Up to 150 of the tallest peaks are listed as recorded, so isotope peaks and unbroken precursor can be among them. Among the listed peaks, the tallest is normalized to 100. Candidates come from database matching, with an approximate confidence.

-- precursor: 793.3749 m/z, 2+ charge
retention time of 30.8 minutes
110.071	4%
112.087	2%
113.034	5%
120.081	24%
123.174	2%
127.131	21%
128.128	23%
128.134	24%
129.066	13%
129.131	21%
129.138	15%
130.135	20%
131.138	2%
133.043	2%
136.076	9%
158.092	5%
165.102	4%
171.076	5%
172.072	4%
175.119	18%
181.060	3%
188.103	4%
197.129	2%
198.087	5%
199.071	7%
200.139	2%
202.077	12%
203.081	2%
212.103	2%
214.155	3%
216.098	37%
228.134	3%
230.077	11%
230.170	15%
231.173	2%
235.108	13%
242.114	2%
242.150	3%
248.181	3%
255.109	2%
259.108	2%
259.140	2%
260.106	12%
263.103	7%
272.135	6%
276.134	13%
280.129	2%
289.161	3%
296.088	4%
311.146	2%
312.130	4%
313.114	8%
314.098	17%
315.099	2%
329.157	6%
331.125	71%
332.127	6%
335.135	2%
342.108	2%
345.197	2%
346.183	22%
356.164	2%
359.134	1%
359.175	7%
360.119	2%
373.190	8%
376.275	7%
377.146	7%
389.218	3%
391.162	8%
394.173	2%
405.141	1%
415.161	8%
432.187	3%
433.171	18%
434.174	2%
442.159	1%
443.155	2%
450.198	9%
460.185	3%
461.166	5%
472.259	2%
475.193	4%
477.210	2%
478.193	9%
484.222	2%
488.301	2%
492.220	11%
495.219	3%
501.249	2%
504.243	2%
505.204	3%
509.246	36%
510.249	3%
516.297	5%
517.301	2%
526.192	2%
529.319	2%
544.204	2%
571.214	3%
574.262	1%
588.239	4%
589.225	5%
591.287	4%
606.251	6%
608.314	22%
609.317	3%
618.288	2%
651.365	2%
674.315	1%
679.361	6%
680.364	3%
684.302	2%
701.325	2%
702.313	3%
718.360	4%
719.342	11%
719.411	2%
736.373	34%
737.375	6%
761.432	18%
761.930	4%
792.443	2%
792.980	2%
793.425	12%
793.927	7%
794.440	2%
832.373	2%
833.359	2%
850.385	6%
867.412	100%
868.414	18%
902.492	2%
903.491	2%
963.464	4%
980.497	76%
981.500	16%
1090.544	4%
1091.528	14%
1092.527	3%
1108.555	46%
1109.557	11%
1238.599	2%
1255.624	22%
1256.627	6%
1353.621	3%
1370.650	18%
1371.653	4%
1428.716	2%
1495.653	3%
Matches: {"TNDFQIMQVYGNR": 0.99}
Modifications: none
Calculated mass: 1584.7355 Da
Precursor error: -0.1 ppm
Matched intensity: 78%
Backbone bonds with an ion: 11 of 12
Neutral mass: 1584.735 Da
Order not fixed by the main ion series: T1-N2
Fragment assignments:
- y1, 175.119
- y2, 289.161
- y3, 346.183
- y4, 509.246
- y5, 608.314
- y6, 736.373
- y7, 867.412
- y8, 980.497
- y9, 1108.555
- y10, 1255.624
- y11, 1370.650
- b2, 216.098
- b3, 331.125
- b4, 478.193
- b5, 606.251
- y1-17, 158.092
- y2-17, 272.135
- y3-17, 329.157
- y4-17, 492.220
- y5-17, 591.287
- y8-17, 963.464
- y9-17, 1091.528
- y10-17, 1238.599
- y11-17, 1353.621
- b2-18, 198.087
- b2-17, 199.071
- b3-18, 313.114
- b3-17, 314.098
- b4-18, 460.185
- b4-17, 461.166
- b5-18, 588.239
- b5-17, 589.225
- b6-18, 701.325
- b6-17, 702.313
- b7-18, 832.373
- a2, 188.103
- a4, 450.198
- internal-GN, 172.072
- internal-QV-28, 200.139
- internal-QI-28, 214.155
- internal-QV, 228.134
- internal-ND, 230.077
- internal-DF-28, 235.108
- internal-QI, 242.150
- internal-MQ, 260.106
- internal-DF, 263.103
- internal-FQ, 276.134
- internal-YGN, 335.135
- internal-MQV, 359.175
- internal-QIM, 373.190
- internal-NDF, 377.146
- internal-FQI, 389.218
- internal-DFQ, 391.162
- internal-IMQV, 472.259
- internal-QIMQ, 501.249
- internal-DFQI, 504.243
- internal-NDFQ, 505.204
- imm. R-17, 112.087
- imm. F, 120.081
- imm. Y, 136.076
- tag reporter, 127.131
- tag reporter, 128.128
- tag reporter, 128.134
- tag reporter, 129.131
- tag reporter, 129.138
- tag reporter, 130.135
- tag reporter, 131.138
- b3-17 isotope, 315.099
- b3 isotope, 332.127
- y4 isotope, 510.249
- y5 isotope, 609.317
- y6 isotope, 737.375
- y7 isotope, 868.414
- y8 isotope, 981.500
- y9-17 isotope, 1092.527
- y9 isotope, 1109.557
- y10 isotope, 1256.627
- y11 isotope, 1371.653

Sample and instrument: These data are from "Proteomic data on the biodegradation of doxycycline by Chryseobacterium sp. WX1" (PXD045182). Sample species: Chryseobacterium sp. P567. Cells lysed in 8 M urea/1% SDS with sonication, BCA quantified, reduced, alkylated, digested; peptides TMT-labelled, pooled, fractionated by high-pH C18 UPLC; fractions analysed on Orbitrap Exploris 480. Experimental condition: strain: WX1; material: cells; time: 24 h; medium: doxycycline degradation medium. Protease: trypsin. Instrument = Orbitrap Exploris 480; fragmentation = HCD.